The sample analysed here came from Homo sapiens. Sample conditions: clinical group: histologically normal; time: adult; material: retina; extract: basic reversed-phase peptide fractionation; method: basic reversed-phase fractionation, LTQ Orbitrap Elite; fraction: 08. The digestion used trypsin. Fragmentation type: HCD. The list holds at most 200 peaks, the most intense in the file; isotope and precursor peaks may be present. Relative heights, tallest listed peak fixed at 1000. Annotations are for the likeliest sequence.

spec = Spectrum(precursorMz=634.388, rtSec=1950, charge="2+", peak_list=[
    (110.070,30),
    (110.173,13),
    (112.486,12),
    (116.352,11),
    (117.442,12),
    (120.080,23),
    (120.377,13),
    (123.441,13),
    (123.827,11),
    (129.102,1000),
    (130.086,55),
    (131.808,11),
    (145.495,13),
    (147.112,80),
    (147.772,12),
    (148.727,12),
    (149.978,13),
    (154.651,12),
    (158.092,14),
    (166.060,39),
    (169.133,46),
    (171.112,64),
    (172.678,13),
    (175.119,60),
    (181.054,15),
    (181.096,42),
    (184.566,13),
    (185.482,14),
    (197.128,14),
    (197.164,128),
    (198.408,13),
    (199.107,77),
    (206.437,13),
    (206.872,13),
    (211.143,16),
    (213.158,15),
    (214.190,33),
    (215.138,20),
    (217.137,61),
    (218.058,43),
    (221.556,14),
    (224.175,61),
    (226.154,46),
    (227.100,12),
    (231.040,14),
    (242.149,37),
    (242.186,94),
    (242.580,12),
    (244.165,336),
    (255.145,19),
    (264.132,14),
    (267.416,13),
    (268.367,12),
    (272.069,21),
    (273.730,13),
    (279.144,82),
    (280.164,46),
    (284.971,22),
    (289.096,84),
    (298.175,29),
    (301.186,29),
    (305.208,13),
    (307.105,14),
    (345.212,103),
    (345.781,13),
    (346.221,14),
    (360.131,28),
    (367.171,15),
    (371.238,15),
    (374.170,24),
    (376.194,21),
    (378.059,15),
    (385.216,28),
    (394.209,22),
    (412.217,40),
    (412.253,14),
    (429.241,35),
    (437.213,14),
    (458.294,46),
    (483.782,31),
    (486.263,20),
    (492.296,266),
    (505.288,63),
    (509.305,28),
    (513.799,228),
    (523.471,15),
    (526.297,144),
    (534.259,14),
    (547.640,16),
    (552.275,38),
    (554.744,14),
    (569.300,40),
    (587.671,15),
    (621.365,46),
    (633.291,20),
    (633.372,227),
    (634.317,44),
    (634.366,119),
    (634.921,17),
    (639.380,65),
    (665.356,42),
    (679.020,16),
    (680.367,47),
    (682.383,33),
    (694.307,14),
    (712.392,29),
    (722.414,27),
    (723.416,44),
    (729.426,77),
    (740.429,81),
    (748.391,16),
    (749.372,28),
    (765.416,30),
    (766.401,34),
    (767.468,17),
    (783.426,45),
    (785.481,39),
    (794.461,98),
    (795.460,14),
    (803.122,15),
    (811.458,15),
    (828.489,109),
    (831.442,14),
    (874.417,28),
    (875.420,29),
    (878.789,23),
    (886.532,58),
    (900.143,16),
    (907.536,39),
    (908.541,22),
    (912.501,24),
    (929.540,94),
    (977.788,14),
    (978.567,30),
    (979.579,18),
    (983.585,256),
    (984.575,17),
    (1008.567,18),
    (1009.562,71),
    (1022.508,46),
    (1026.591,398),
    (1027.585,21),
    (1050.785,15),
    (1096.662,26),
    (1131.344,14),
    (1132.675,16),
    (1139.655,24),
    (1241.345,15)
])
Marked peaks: 147.112 is y1+, 244.165 is y2+, 345.212 is y3+, 458.294 is y4+, 729.426 is y6+, 828.489 is y7+, 929.540 is y8+, 1026.591 is y9+, 513.799 is y9++, 242.186 is b2+, 129.102 is y1-H2O+, 130.086 is y1-NH3+, 226.154 is y2-H2O+, 712.392 is y6-NH3+, 811.458 is y7-NH3+, 1009.562 is y9-NH3+, 505.288 is y9-NH3++, 224.175 is b2-H2O+, 214.190 is a2+, 280.164 is PTV-H2O internal, 298.175 is PTV internal, 371.238 is RIT internal, 385.216 is N(+0.98)RI internal, 486.263 is N(+0.98)RIT internal, 569.300 is PTVN(+0.98)R internal, 682.383 is PTVN(+0.98)RI internal
Suggested sequence: KIPTVN(+0.98)RITPK [99%]
PTMs: deamidation on N6
Explained intensity: 43%
Cleavages seen: 8 of 10
Taxon: Homo sapiens
Neutral mass: 1266.761 Da